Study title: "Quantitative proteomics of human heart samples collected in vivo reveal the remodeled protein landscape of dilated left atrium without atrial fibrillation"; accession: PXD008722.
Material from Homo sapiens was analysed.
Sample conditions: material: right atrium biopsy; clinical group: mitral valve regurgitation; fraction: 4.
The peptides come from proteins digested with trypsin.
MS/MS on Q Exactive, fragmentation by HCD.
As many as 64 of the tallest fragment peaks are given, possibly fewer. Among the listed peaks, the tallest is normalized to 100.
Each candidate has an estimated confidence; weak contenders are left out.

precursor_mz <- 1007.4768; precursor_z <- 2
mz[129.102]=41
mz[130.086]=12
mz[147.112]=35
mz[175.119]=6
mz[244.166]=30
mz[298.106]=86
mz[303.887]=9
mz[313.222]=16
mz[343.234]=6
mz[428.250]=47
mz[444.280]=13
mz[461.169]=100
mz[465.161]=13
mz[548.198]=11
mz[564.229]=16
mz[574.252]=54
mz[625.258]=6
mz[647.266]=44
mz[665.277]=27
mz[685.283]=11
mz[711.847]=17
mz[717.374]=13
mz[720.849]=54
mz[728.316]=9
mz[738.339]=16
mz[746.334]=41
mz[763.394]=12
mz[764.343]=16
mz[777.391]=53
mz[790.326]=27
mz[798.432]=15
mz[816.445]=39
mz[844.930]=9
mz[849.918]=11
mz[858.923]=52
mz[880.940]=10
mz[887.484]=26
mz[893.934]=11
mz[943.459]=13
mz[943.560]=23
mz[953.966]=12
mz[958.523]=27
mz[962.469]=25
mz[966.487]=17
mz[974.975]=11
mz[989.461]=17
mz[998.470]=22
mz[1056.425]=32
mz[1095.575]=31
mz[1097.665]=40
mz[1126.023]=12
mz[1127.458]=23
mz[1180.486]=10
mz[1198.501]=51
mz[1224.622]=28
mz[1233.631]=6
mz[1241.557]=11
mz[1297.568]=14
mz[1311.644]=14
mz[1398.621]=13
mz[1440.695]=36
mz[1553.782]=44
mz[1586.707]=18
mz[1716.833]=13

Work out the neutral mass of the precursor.
2012.939 Da, found by subtracting 1.00728 from the m/z and multiplying the difference by 2.

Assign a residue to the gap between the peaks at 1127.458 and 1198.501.
Spacing 71.043 -> alanine (A), residue mass 71.037.

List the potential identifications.
KALDSTTVAAHESEIYC[Trioxidation]K, 0.90

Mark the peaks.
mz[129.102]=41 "y1-H2O"
mz[130.086]=12 "y1-NH3"
mz[147.112]=35 "y1"
mz[175.119]=6 "?"
mz[244.166]=30 "?"
mz[298.106]=86 "y2"
mz[303.887]=9 "?"
mz[313.222]=16 "b3"
mz[343.234]=6 "?"
mz[428.250]=47 "b4"
mz[444.280]=13 "?"
mz[461.169]=100 "y3"
mz[465.161]=13 "?"
mz[548.198]=11 "?"
mz[564.229]=16 "y9++"
mz[574.252]=54 "y4"
mz[625.258]=6 "?"
mz[647.266]=44 "?"
mz[665.277]=27 "?"
mz[685.283]=11 "y5-H2O"
mz[711.847]=17 "b14-H2O++"
mz[717.374]=13 "b7"
mz[720.849]=54 "b14++"
mz[728.316]=9 "?"
mz[738.339]=16 "?"
mz[746.334]=41 "?"
mz[763.394]=12 "?"
mz[764.343]=16 "?"
mz[777.391]=53 "b15++"
mz[790.326]=27 "y6"
mz[798.432]=15 "b8-H2O"
mz[816.445]=39 "b8"
mz[844.930]=9 "?"
mz[849.918]=11 "b16-H2O++"
mz[858.923]=52 "b16++"
mz[880.940]=10 "?"
mz[887.484]=26 "b9"
mz[893.934]=11 "?"
mz[943.459]=13 "?"
mz[943.560]=23 "?"
mz[953.966]=12 "?"
mz[958.523]=27 "b10"
mz[962.469]=25 "?"
mz[966.487]=17 "?"
mz[974.975]=11 "?"
mz[989.461]=17 "?"
mz[998.470]=22 "p-H2O++"
mz[1056.425]=32 "y8"
mz[1095.575]=31 "b11"
mz[1097.665]=40 "?"
mz[1126.023]=12 "?"
mz[1127.458]=23 "y9"
mz[1180.486]=10 "y10-H2O"
mz[1198.501]=51 "y10"
mz[1224.622]=28 "b12"
mz[1233.631]=6 "?"
mz[1241.557]=11 "?"
mz[1297.568]=14 "y11"
mz[1311.644]=14 "b13"
mz[1398.621]=13 "y12"
mz[1440.695]=36 "b14"
mz[1553.782]=44 "b15"
mz[1586.707]=18 "y14"
mz[1716.833]=13 "b16"

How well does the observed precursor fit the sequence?
Calculated m/z: 1007.4753; error: +1.5 ppm.

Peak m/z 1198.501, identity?
m/z 1198.501 is assigned as y10, that is, the last 10 residues (AAHESEIYCK), charge 1+.

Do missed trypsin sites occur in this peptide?
The count is 1, after K1.

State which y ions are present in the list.
y1, y2, y3, y4, y6, y8, y9, y10, y11, y12 and y14.